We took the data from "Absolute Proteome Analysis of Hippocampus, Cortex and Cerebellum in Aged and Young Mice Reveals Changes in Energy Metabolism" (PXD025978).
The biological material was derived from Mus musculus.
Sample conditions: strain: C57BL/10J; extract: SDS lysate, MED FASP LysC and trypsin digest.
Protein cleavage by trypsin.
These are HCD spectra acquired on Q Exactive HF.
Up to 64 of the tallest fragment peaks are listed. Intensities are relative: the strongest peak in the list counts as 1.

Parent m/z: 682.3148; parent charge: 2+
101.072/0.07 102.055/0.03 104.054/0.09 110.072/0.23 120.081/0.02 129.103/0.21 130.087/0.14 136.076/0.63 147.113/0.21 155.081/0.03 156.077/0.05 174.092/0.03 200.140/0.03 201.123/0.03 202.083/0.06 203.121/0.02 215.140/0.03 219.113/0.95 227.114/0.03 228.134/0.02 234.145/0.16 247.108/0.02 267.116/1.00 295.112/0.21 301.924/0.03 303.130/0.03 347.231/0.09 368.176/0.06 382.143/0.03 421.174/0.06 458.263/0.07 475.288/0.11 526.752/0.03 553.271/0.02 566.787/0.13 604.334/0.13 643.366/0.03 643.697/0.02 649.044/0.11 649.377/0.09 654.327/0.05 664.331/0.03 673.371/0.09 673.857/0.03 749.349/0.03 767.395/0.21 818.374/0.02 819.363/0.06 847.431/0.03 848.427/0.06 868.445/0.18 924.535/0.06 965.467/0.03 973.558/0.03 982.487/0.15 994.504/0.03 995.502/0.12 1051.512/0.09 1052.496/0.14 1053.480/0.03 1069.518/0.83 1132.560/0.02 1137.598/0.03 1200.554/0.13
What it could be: {"YMSNTYEQLSK": "high"}
Calculated monoisotopic mass: 1362.6126 Da | Matched intensity: 66% | Backbone bonds with an ion: 10 of 10 | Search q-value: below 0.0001 | Protein's organism: Mus musculus | Stretches of unproven order: none
Labelled peaks:
101.072/0.07(Imm-Q) 102.055/0.03(Imm-E) 104.054/0.09(Imm-M) 110.072/0.23(n/a) 120.081/0.02(n/a) 129.103/0.21(y1-18) 130.087/0.14(y1-17) 136.076/0.63(Imm-Y) 147.113/0.21(y1) 155.081/0.03(n/a) 156.077/0.05(n/a) 174.092/0.03(n/a) 200.140/0.03(n/a) 201.123/0.03(internal LS) 202.083/0.06(internal SN) 203.121/0.02(n/a) 215.140/0.03(n/a) 219.113/0.95(n/a) 227.114/0.03(n/a) 228.134/0.02(n/a) 234.145/0.16(y2) 247.108/0.02(n/a) 267.116/1.00(a2) 295.112/0.21(b2) 301.924/0.03(n/a) 303.130/0.03(internal SNT) 347.231/0.09(y3) 368.176/0.06(n/a) 382.143/0.03(b3) 421.174/0.06(internal YEQ) 458.263/0.07(y4-17) 475.288/0.11(y4) 526.752/0.03(y9-17^2+) 553.271/0.02(n/a) 566.787/0.13(n/a) 604.334/0.13(y5) 643.366/0.03(n/a) 643.697/0.02(n/a) 649.044/0.11(n/a) 649.377/0.09(n/a) 654.327/0.05(n/a) 664.331/0.03(n/a) 673.371/0.09(n/a) 673.857/0.03(n/a) 749.349/0.03(n/a) 767.395/0.21(y6) 818.374/0.02(n/a) 819.363/0.06(n/a) 847.431/0.03(n/a) 848.427/0.06(n/a) 868.445/0.18(y7) 924.535/0.06(n/a) 965.467/0.03(y8-17) 973.558/0.03(n/a) 982.487/0.15(y8) 994.504/0.03(n/a) 995.502/0.12(n/a) 1051.512/0.09(y9-18) 1052.496/0.14(y9-17) 1053.480/0.03(n/a) 1069.518/0.83(y9) 1132.560/0.02(n/a) 1137.598/0.03(n/a) 1200.554/0.13(y10)